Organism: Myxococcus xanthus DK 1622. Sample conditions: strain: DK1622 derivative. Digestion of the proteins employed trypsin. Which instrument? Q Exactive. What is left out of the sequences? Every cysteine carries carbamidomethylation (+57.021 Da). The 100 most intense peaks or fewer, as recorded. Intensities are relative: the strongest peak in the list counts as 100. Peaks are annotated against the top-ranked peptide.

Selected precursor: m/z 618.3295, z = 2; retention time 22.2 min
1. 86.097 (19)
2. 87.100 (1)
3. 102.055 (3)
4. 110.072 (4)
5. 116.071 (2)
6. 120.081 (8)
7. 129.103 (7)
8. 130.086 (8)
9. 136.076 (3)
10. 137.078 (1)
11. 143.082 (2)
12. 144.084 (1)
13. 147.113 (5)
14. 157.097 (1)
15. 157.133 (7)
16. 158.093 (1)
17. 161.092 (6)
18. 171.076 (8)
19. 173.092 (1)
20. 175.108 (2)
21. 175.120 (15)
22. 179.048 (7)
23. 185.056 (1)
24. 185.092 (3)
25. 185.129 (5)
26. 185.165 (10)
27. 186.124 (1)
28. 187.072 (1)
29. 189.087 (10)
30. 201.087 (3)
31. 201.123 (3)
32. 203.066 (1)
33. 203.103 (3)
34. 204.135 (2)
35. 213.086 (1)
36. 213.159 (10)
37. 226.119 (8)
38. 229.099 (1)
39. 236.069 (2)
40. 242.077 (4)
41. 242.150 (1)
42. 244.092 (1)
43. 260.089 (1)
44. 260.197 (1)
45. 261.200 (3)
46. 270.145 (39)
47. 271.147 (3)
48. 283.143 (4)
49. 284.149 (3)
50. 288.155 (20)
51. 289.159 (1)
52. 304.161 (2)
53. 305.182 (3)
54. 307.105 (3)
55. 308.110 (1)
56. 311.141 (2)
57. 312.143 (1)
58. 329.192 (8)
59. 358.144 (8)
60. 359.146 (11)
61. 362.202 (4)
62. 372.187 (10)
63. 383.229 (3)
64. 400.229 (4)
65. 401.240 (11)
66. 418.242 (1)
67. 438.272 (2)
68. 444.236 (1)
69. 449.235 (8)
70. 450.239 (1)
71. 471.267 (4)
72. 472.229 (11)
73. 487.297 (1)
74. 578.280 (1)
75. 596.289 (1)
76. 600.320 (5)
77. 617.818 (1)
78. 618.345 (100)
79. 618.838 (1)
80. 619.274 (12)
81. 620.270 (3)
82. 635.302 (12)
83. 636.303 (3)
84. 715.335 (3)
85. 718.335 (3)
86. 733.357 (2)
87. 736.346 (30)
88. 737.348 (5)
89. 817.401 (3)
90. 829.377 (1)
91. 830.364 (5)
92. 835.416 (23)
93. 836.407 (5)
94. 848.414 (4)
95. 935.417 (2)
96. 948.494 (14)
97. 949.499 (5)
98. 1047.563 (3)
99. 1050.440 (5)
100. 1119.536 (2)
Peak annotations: 147.113 [y1] | 204.135 [y2] | 305.182 [y3] | 362.202 [y4] | 449.235 [y5] | 578.280 [y6] | 635.302 [y7] | 736.346 [y8] | 835.416 [y9] | 948.494 [y10] | 1047.563 [y11] | 189.087 [b2] | 288.155 [b3] | 401.240 [b4] | 129.103 [y1-H2O] | 130.086 [y1-NH3] | 186.124 [y2-H2O] | 718.335 [y8-H2O] | 817.401 [y9-H2O] | 171.076 [b2-H2O] | 270.145 [b3-H2O] | 383.229 [b4-H2O] | 161.092 [a2] | 185.165 [int(VL-CO)] | 187.072 [int(GE)] | 201.123 [int(TV)] | 213.159 [int(VL)] | 86.097 [imm L/I] | 102.055 [imm E] | 87.100 [imm L/I iso1] | 271.147 [b3-H2O iso1] | 289.159 [b3 iso1] | 450.239 [y5 iso1] | 636.303 [y7 iso1] | 737.348 [y8 iso1] | 949.499 [y10 iso1]
Matches:
  STVLVTGESGTGK 99%
Mods: none | Calculated mass: 1234.6405 Da | Precursor mass error: +3.2 ppm | From protein: Pilin regulatory protein PilR (pilR, Q1D0A2) | Protein's organism: Myxococcus xanthus | Precursor neutral mass: 1234.644 Da